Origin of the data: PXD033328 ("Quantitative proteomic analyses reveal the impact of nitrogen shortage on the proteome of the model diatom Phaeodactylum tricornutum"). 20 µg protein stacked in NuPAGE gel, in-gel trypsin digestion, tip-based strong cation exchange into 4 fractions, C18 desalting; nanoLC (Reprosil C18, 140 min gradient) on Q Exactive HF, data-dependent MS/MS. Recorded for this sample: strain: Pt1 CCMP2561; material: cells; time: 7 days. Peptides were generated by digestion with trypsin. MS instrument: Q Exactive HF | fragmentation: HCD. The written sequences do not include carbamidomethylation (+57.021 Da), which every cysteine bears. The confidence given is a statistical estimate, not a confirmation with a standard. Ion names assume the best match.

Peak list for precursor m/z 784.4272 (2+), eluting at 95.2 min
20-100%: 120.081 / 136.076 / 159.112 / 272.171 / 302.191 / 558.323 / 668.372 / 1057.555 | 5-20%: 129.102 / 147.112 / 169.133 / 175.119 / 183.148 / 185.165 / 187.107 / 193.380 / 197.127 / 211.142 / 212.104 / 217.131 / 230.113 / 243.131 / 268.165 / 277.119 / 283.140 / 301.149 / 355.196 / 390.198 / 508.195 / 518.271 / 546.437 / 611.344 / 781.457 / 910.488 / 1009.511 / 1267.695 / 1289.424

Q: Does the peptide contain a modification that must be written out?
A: No.

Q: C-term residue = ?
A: Arginine (R).

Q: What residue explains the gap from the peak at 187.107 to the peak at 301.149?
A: The gap amounts to 114.042; the matching residue is asparagine (N) at residue mass 114.043.

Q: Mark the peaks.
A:
175.12: y1
272.17: y2
611.34: y5
668.37: y6
781.46: y7
910.49: y8
1057.56: y9
1267.70: y11
187.11: b2
301.15: b3
283.14: b3-H2O
159.11: a2
183.15: internal-PI-CO
211.14: internal-PI
212.10: internal-NP
243.13: internal-EI
268.17: internal-IGP
277.12: internal-FE
390.20: internal-IFE
120.08: imm(F)

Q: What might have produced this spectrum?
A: SVNPIFEIGPLEPR - almost certain, 99%

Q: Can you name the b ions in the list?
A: b2 and b3.

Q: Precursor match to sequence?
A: Referenced to the computed m/z of 784.4276, the error is -0.5 ppm.